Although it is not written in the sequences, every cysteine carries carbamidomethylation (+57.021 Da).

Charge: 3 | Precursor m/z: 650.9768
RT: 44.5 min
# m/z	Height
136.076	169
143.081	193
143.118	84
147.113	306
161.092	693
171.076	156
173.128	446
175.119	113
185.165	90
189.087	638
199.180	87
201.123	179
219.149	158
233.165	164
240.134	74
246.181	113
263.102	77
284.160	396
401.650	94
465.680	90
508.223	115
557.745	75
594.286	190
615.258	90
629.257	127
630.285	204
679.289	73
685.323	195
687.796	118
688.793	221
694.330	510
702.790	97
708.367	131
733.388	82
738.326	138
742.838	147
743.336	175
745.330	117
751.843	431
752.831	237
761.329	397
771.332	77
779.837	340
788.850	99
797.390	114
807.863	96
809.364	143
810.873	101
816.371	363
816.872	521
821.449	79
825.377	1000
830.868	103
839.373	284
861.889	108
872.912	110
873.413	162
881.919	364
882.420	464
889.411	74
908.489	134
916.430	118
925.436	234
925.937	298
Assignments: 147.113 = y1; 246.181 = y2; 708.367 = y6; 821.449 = y7; 908.489 = y8; 694.330 = y13++; 751.843 = y14++; 825.377 = y15++; 881.919 = y16++; 925.436 = y17++; 189.087 = b2; 685.323 = y13-H2O++; 742.838 = y14-H2O++; 743.336 = y14-NH3++; 816.371 = y15-H2O++; 816.872 = y15-NH3++; 872.912 = y16-H2O++; 873.413 = y16-NH3++; 916.430 = y17-H2O++; 171.076 = b2-H2O; 284.160 = b3-H2O; 161.092 = a2; 173.128 = internal SI-CO; 201.123 = internal SI; 263.102 = internal FD; 882.420 = y16++ 13C; 925.937 = y17++ 13C
Match: TSIFDAEAGISLNSNFVK plus a calcium ion in place of two protons (+37.947 Da), site not determined
Chance of being right: 90%
Protein match: Glyceraldehyde-3-phosphate dehydrogenase (Cthe_0137, A3DBP9)
Protein's organism: Acetivibrio thermocellus
Observed mass: 1949.909 Da

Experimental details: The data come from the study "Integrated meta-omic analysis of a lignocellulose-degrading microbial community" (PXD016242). The sample: organism: SEM1b microbial consortium (Ruminiclostridium thermocellum, Coprothermobacter proteolyticus, Methanothermobacter thermautotrophicus and others); material: cells from culture; medium: spruce cellulose medium; time: 13 h. Enzyme: trypsin. Mass spectrometer Q Exactive, fragmentation HCD.